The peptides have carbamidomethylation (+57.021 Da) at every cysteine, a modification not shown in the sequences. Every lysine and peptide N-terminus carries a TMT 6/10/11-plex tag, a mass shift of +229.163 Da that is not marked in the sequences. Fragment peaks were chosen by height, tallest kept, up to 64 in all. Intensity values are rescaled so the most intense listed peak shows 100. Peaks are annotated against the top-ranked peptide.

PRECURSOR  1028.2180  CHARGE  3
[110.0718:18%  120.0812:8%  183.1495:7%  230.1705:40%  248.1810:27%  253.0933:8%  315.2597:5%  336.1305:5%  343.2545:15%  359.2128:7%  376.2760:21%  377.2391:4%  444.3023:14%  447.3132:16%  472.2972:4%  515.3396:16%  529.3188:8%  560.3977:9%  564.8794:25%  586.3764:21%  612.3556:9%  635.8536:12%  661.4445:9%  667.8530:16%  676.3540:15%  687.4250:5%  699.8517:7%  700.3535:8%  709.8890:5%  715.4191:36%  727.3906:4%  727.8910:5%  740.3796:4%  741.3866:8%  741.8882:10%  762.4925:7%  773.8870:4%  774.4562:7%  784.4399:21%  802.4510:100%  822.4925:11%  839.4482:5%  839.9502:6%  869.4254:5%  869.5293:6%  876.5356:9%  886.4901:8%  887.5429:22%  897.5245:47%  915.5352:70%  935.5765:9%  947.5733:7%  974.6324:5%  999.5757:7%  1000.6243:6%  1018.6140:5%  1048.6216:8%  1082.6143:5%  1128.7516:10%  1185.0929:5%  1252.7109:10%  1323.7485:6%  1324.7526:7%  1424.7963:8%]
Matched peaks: 376.2760 y1 +K, 447.3132 y2 +A, 560.3977 y3 +L, 661.4445 y4 +T, 762.4925 y5 +T, 876.5356 y6 +N, 947.5733 y7 +A, 1048.6216 y8 +T, 1252.7109 y10 +GF, 1323.7485 y11 +A, 1424.7963 y12 +T, 359.2128 b1 +E, 472.2972 b2 +L, 529.3188 b3 +G, 676.3540 b4 +M[+15.9949], 886.4901 b6 +PI, 999.5757 b7 +I, 699.8517 b10^2 +M[+15.9949]HD, 612.3556 b4-CH4SO, 822.4925 b6-CH4SO, 935.5765 b7-CH4SO, 1082.6143 b8-CH4SO, 444.3023 a2, 110.0718 Imm-H, 120.0812 Imm-F, 230.1705 intact tag, 700.3535 b10^2 M+1, 1324.7526 y11 M+1
Rank 1: ELGM[+15.9949]PIIM[+15.9949]HDFLTAGFTANTTLAK
Probability: 0.99
Next best: none
Molecular formula: C133[13C]8H226N30[15N]2O40S2; Calculated mass: 3081.6285 Da; Error: +1.2 ppm; Matched intensity: 35%; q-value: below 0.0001; Source protein: Ribulose bisphosphate carboxylase large chain (cbbL, Q31NB3); Position in protein: 256-279

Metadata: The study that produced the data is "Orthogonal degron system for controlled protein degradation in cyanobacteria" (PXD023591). Biological source: Synechococcus elongatus PCC 7942 = FACHB-805. Sample details: strain: PCC 7942; method: TMT labelling, nanoLC-MS/MS Q Exactive HF-X, HCD DDA; mixed conditions: uninduced, 2 h induced, 4 h induced degron system (3 replicates each). The proteins were cleaved with trypsin.